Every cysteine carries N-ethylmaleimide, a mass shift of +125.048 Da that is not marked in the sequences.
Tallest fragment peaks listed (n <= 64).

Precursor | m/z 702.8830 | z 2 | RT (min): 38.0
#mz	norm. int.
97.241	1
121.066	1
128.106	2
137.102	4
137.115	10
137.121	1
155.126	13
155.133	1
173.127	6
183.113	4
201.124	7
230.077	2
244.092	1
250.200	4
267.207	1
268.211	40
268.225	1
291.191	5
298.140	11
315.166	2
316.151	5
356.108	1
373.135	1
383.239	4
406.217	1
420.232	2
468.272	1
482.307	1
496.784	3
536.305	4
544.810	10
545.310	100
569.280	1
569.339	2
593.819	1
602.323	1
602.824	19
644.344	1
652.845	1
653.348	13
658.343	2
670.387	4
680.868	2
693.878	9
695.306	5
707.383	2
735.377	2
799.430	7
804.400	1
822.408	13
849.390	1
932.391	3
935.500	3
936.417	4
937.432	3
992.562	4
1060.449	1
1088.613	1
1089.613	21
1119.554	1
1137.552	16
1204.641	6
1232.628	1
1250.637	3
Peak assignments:
- y10(2+), 545.310
- y2, 268.211
- y10, 1089.613
- y11(2+), 602.824
- b11, 1137.552
- y1, 155.126
- y12(2+), 653.348
- b3-H2O, 298.140
- y1-H2O, 137.115
- precursor-H2O(2+), 693.878
- y7, 799.430
- b2, 201.124
- a2, 173.127
- y11, 1204.641
- b3, 316.151
- PGK(+8.01) internal, 291.191
- y3, 383.239
- y6, 670.387
- y9, 992.562
- y10-H2O(2+), 536.305
- y2-H2O, 250.200
- b2-H2O, 183.113
- b12, 1250.637
- y9(2+), 496.784
- a7, 707.383
- PGK(+8.01)E internal, 420.232
- b7, 735.377
- y5, 569.339
- DPGK(+8.01) internal, 406.217
- y11-H2O(2+), 593.819
- b11(2+), 569.280
- y8(2+), 468.272
- y12-H2O(2+), 644.344
- y4, 482.307
- b12-H2O, 1232.628
Suggested sequence: VTDPGK(+8.01)ETSVDLK(+8.01)
Confidence: near certain
Mods: a heavy SILAC label on K6 and a heavy SILAC label on K13
Calculated mass: 1403.7479 Da
Mass error: +2.5 ppm
Bonds covered: 12 of 12
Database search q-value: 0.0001
Source protein: T-complex protein 1 subunit delta (CCT4, Q9VK69)
Position in protein: 187-199
Taxon: Drosophila melanogaster

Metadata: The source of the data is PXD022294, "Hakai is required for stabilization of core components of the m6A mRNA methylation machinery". Species of origin: Drosophila melanogaster. Conditions of this sample: strain: S2R+; material: cells; silac mix: Hakai knockdown (heavy) vs lacZ control knockdown (light), forward. Digestion protease: trypsin. The spectra come from Q Exactive Plus, and fragmentation was by HCD.